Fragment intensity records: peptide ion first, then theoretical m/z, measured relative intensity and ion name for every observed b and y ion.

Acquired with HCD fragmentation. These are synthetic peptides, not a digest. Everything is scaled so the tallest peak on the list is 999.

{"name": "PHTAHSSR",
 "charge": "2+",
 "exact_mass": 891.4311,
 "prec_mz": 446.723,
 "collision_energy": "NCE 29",
 "msms": [[175.119, 116, "y1"], [235.119, 927, "b2"], [329.667, 17, "y6++"], [336.167, 17, "b3"], [349.183, 46, "y3"], [398.196, 535, "y7++"], [486.242, 108, "y4"], [557.279, 285, "y5"], [658.327, 999, "y6"], [795.386, 101, "y7"]]}

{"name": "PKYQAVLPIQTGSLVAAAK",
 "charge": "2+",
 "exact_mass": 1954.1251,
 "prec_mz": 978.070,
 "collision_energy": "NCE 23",
 "msms": [[218.150, 9, "y2"], [226.155, 71, "b2"], [289.187, 18, "y3"], [360.224, 58, "y4"], [389.218, 53, "b3"], [459.293, 13, "y5"], [517.277, 69, "b4"], [588.314, 156, "b5"], [687.382, 439, "b6"], [716.430, 16, "y8"], [783.964, 14, "y16++"], [800.466, 999, "b7"], [817.478, 42, "y9"], [833.980, 34, "b16++"], [865.496, 49, "y17++"], [869.499, 57, "b17++"], [905.017, 93, "b18++"], [929.543, 44, "y18++"], [945.536, 64, "y10"], [1010.603, 56, "b9"], [1138.662, 32, "b10"], [1155.673, 968, "y12"], [1239.710, 10, "b11"], [1268.757, 360, "y13"], [1367.826, 114, "y14"], [1438.863, 55, "y15"], [1566.921, 17, "y16"], [1595.916, 16, "b15"]]}

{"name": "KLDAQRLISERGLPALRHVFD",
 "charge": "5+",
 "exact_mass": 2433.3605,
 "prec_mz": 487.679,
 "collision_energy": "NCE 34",
 "msms": [[134.045, 999, "y1"], [242.186, 56, "b2"], [281.113, 619, "y2"], [356.709, 98, "b6++"], [357.213, 55, "b3"], [477.761, 35, "y8++"], [494.291, 58, "b13+++"], [526.642, 23, "b14+++"], [550.321, 29, "b15+++"], [577.830, 175, "b10++"], [588.016, 30, "b16+++"], [640.050, 382, "b17+++"], [684.391, 182, "b12++"], [685.736, 258, "b18+++"], [693.392, 87, "y18+++"], [712.410, 507, "b6"], [718.759, 40, "b19+++"], [731.734, 175, "y19+++"], [825.494, 70, "b7"], [881.520, 37, "b16++"]]}

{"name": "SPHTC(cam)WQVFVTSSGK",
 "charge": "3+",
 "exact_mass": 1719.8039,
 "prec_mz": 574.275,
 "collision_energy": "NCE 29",
 "msms": [[147.113, 65, "y1"], [185.092, 27, "b2"], [204.134, 69, "y2"], [289.661, 8, "y6++"], [291.166, 103, "y3"], [322.151, 14, "b3"], [363.195, 58, "y7++"], [378.198, 192, "y4"], [385.158, 184, "b6++"], [423.199, 27, "b4"], [449.187, 274, "b7++"], [479.246, 604, "y5"], [498.721, 100, "b8++"], [572.256, 8, "b9++"], [578.314, 566, "y6"], [583.229, 154, "b5"], [725.383, 999, "y7"], [769.309, 148, "b6"], [824.451, 416, "y8"], [897.367, 334, "b7"], [952.510, 31, "y9"], [996.436, 202, "b8"], [1143.504, 29, "b9"]]}

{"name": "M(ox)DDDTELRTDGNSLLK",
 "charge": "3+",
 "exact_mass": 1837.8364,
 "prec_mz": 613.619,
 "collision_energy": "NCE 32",
 "msms": [[147.113, 990, "y1"], [187.144, 37, "y3++"], [260.197, 573, "y2"], [263.070, 298, "b2"], [373.281, 66, "y3"], [378.097, 137, "b3"], [460.313, 48, "y4"], [493.124, 73, "b4"], [502.280, 249, "y9++"], [558.822, 999, "y10++"], [594.171, 40, "b5"], [623.344, 622, "y11++"], [631.377, 233, "y6"], [673.867, 806, "y12++"], [731.381, 879, "y13++"], [733.789, 54, "b13++"], [746.404, 108, "y7"], [788.894, 979, "y14++"], [846.408, 762, "y15++"], [847.452, 178, "y8"]]}

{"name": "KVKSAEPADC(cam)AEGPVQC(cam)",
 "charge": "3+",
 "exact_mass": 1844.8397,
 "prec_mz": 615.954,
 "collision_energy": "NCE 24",
 "msms": [[179.048, 730, "y1"], [228.171, 13, "b2"], [307.107, 289, "y2"], [322.192, 33, "b6++"], [356.266, 11, "b3"], [370.719, 10, "b7++"], [406.175, 8, "y3"], [406.237, 23, "b8++"], [463.751, 29, "b9++"], [503.228, 25, "y4"], [514.335, 9, "b5"], [543.766, 28, "b10++"], [560.250, 43, "y5"], [579.285, 56, "b11++"], [643.377, 63, "b6"], [643.806, 149, "b12++"], [672.317, 364, "b13++"], [689.292, 15, "y6"], [720.843, 90, "b14++"], [760.329, 14, "y7"], [770.377, 999, "b15++"], [811.467, 14, "b8"], [834.406, 930, "b16++"], [920.360, 8, "y8"], [926.494, 21, "b9"], [1086.525, 5, "b10"], [1157.562, 8, "b11"], [1203.477, 17, "y11"], [1286.604, 21, "b12"], [1343.626, 16, "b13"]]}

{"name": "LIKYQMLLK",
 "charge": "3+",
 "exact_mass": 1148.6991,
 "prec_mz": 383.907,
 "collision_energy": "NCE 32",
 "msms": [[147.113, 803, "y1"], [187.144, 29, "y3++"], [227.175, 111, "b2"], [260.197, 523, "y2"], [323.700, 9, "b5++"], [355.270, 32, "b3"], [373.281, 293, "y3"], [462.273, 407, "y7++"], [504.321, 323, "y4"], [518.334, 35, "b4"], [518.815, 43, "y8++"], [632.380, 208, "y5"], [646.392, 57, "b5"], [777.433, 168, "b6"], [795.443, 999, "y6"], [890.517, 14, "b7"], [923.538, 185, "y7"]]}

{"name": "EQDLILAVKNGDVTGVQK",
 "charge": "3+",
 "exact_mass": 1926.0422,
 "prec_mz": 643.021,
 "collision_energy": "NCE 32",
 "msms": [[147.113, 309, "y1"], [258.108, 138, "b2"], [275.171, 235, "y2"], [373.135, 40, "b3"], [431.261, 115, "y4"], [523.285, 408, "y10++"], [532.309, 249, "y5"], [572.820, 205, "y11++"], [608.338, 459, "y12++"], [631.377, 189, "y6"], [664.880, 999, "y13++"], [721.422, 595, "y14++"], [746.404, 102, "y7"], [777.964, 159, "y15++"], [803.426, 250, "y8"], [835.478, 434, "y16++"], [917.469, 588, "y9"], [1045.564, 329, "y10"], [1215.669, 62, "y12"]]}

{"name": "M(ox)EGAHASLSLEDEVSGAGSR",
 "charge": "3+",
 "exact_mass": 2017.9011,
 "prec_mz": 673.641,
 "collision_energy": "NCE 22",
 "msms": [[175.119, 14, "y1"], [262.151, 16, "y2"], [277.085, 16, "b2"], [317.169, 16, "y7++"], [319.172, 118, "y3"], [390.210, 68, "y4"], [407.182, 11, "b8++"], [439.204, 36, "y9++"], [447.231, 442, "y5"], [450.698, 85, "b9++"], [503.725, 39, "y10++"], [507.240, 87, "b10++"], [534.263, 972, "y6"], [560.267, 19, "y11++"], [571.761, 276, "b11++"], [629.274, 406, "b12++"], [633.331, 380, "y7"], [693.796, 999, "b13++"], [743.330, 368, "b14++"], [762.374, 96, "y8"], [786.846, 264, "b15++"], [813.356, 86, "b8"], [815.357, 50, "b16++"], [850.875, 67, "b17++"], [871.919, 37, "y18++"], [877.401, 277, "y9"], [879.386, 19, "b18++"], [900.388, 97, "b9"], [1006.444, 132, "y10"], [1013.472, 126, "b10"], [1142.515, 117, "b11"], [1257.542, 44, "b12"], [1386.584, 86, "b13"]]}

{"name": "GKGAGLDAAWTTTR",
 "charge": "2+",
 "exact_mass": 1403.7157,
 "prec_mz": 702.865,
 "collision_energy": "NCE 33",
 "msms": [[175.119, 189, "y1"], [186.124, 391, "b2"], [243.145, 106, "b3"], [276.167, 55, "y2"], [314.182, 175, "b4"], [371.198, 62, "b9++"], [371.204, 62, "b5"], [377.214, 90, "y3"], [478.262, 172, "y4"], [484.288, 80, "b6"], [599.315, 72, "b7"], [664.341, 250, "y5"], [670.352, 87, "b8"], [674.354, 197, "y13++"], [735.378, 324, "y6"], [741.389, 68, "b9"], [806.416, 561, "y7"], [921.442, 659, "y8"], [1034.526, 223, "y9"], [1091.548, 780, "y10"], [1162.585, 289, "y11"], [1219.607, 999, "y12"]]}

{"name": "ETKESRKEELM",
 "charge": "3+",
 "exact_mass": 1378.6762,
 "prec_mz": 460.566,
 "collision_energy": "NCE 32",
 "msms": [[150.058, 999, "y1"], [231.098, 26, "b2"], [263.142, 52, "y2"], [446.731, 46, "y7++"], [494.757, 66, "b8++"], [511.253, 69, "y8++"], [559.278, 92, "b9++"], [575.300, 129, "y9++"], [615.820, 104, "b10++"], [625.824, 65, "y10++"], [731.368, 41, "b6"]]}

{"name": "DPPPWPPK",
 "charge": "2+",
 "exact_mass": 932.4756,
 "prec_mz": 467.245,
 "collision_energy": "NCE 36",
 "msms": [[147.113, 64, "y1"], [213.087, 157, "b2"], [244.166, 249, "y2"], [310.140, 61, "b3"], [312.679, 43, "y5++"], [341.218, 999, "y3"], [361.205, 84, "y6++"], [409.732, 19, "y7++"], [527.298, 60, "y4"], [624.350, 78, "y5"], [721.403, 518, "y6"]]}

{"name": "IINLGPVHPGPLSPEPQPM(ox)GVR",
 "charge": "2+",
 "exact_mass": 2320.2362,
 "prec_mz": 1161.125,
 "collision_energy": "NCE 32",
 "msms": [[175.119, 276, "y1"], [227.175, 86, "b2"], [331.209, 85, "y3"], [341.218, 427, "b3"], [454.302, 101, "b4"], [511.324, 153, "b5"], [575.297, 143, "y5"], [739.377, 155, "y14++"], [800.408, 337, "y7"], [807.906, 124, "y15++"], [844.504, 999, "b8"], [873.981, 269, "b17++"], [905.967, 204, "y17++"], [934.478, 288, "y18++"], [941.557, 48, "b9"], [991.020, 174, "y19++"], [998.578, 130, "b10"], [1026.504, 213, "y9"], [1048.041, 113, "y20++"], [1113.536, 85, "y10"], [1208.715, 75, "b12"], [1295.747, 69, "b13"], [1380.694, 65, "y13"], [1477.747, 846, "y14"], [1521.842, 182, "b15"], [1614.806, 110, "y15"], [1746.954, 179, "b17"]]}

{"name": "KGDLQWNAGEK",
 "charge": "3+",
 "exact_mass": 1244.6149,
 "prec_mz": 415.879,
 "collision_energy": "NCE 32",
 "msms": [[147.113, 999, "y1"], [186.124, 97, "b2"], [276.155, 269, "y2"], [301.151, 555, "b3"], [333.177, 636, "y3"], [404.214, 963, "y4"], [414.235, 535, "b4"], [518.257, 774, "y5"], [542.293, 310, "b5"], [704.336, 533, "y6"], [728.373, 54, "b6"]]}